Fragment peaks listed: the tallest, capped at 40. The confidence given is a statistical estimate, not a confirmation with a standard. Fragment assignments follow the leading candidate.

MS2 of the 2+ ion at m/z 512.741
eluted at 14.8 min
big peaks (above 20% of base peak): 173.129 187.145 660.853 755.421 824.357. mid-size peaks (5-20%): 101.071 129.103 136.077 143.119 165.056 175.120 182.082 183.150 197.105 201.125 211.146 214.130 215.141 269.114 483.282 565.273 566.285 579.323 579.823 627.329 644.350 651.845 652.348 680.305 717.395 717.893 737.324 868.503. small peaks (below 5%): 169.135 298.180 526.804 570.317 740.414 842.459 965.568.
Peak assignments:
| m/z | ion |
|---|---|
| 175.120 | y_1 |
| 565.273 | y_4 |
| 680.305 | y_5 |
| 737.324 | y_6 |
| 824.357 | y_7 |
| 201.125 | b_2 |
| 173.129 | a_2 |
| 101.071 | immonium Q |
Best hit: SISGDFQDR
Reliability: 0.99
Modifications: none
Chemical formula: C42H65N13O17
Theoretical neutral mass: 1023.4621 Da
Bond coverage: 5 of 8
Source protein: TolC family protein (C3Y92_01715, A0A4P6HH02)
Observed mass: 1023.467 Da

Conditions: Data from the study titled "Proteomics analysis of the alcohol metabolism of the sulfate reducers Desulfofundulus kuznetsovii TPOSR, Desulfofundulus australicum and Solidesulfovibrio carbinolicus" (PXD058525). Recorded for this sample: material: cells; genotype: wild type; treatment: electron donor: ethanol; dose: 20 mM; medium: sulfate basal medium with cobalt and vitamin B12; time: mid-exponential phase. Peptides were generated by digestion with trypsin. For these measurements the instrument was Orbitrap Exploris 480 and fragmentation was done by HCD.